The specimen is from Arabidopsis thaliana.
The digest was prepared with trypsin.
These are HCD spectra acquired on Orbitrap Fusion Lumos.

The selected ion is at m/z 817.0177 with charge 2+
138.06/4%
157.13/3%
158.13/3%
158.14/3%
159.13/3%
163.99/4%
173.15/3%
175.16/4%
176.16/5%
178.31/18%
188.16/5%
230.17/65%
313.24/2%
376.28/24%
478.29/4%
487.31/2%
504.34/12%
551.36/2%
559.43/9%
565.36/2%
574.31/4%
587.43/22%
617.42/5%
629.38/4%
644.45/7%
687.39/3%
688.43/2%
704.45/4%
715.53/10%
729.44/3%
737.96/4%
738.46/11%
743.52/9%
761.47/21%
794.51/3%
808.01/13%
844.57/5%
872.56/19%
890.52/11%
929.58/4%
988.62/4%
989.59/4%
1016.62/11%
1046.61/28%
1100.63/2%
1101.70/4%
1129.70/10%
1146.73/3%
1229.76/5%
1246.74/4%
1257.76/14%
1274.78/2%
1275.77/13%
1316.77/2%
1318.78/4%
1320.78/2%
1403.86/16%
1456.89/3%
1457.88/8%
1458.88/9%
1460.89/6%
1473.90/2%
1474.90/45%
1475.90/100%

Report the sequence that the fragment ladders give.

For precursor m/z 817.0177 and charge 2+: neutral mass 1632.021 Da.

y ions: C-terminus first, starting mass water plus a proton (19.018):
y1 376.28: +357.26 = K(+229.16)
y2 504.34: +128.06 = Q
y3 617.42: +113.08 = L/I
y4 704.45: +87.03 = S
y5 761.47: +57.02 = G
y6 890.52: +129.05 = E
y7 989.59: +99.07 = V
y8 1046.61: +57.02 = G
Mass difference, last y ion to MH+: 586.42 = K(+229.16) with the terminal +229.16

b-ion series, N-terminus onward, starting at 1.007 (a proton):
b1 587.43: +586.42 = K(+229.16) with the terminal +229.16
b2 644.45: +57.02 = G
b3 743.52: +99.07 = V
b4 872.56: +129.04 = E
b5 929.58: +57.02 = G
b6 1016.62: +87.04 = S
b7 1129.70: +113.08 = L/I
b8 1257.76: +128.06 = Q
How far from the last b ion to MH+ minus water? 357.26 = K(+229.16)

The peptide assignment is [+229.1629]-K[+229.1629]GVEGSLQK[+229.1629], for which the calculated mass is 1632.018 Da. These steps cannot tell L from I.

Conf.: confident, 99%
Peak assignments:
230.17 → cleaved tag
1046.61 → y8
376.28 → y1
587.43 → b1
761.47 → y5
872.56 → b4
1257.76 → b8
808.01 → precursor-H2O^2
504.34 → y2
890.52 → y6
1016.62 → b6
1129.70 → b7
715.53 → a3
743.52 → b3
559.43 → a1
644.45 → b2
844.57 → a4
1229.76 → a8
617.42 → y3
1101.70 → a7
988.62 → a6
629.38 → b8^2
704.45 → y4
929.58 → b5
989.59 → y7
487.31 → y2-NH3
565.36 → b7^2